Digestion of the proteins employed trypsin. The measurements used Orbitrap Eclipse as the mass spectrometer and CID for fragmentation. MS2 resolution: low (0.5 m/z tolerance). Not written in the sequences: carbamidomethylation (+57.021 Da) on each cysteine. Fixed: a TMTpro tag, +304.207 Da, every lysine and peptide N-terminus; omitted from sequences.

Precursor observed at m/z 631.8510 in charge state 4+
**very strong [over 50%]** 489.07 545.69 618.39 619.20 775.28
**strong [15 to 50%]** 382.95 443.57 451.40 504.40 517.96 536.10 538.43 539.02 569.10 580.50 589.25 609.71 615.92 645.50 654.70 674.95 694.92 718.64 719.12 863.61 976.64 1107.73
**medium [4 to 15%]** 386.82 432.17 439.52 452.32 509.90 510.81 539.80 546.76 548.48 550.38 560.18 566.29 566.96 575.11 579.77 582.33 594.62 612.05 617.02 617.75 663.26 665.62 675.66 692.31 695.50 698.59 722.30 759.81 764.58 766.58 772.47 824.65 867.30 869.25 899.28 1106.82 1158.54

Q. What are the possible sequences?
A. AIVDCIISIVEENPESK (confidence 99%)

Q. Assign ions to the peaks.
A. y(8)^2 at 618.39; y(11)^2 at 775.28; y(4)^2 at 382.95; b(8)^2 at 589.25; y(7)^2 at 569.10; y(10)^2 at 718.64; y(1) at 451.40; y(2) at 538.43; b(10)^2 at 694.92; y(9)^2 at 674.95; b(6) at 976.64; b(5) at 863.61; y(6)^2 at 504.40; b(9)^2 at 645.50; y(4) at 764.58; y(1) iso1 at 452.32

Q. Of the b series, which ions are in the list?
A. b5, b6, b8, b9 and b10.

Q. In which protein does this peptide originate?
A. Coatomer subunit gamma-2 (Copg2, Q9QXK3), residues 416 to 432.

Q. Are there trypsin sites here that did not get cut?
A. Missed sites: 0.

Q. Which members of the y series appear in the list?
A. y1, y2, y4, y6, y7, y8, y9, y10 and y11.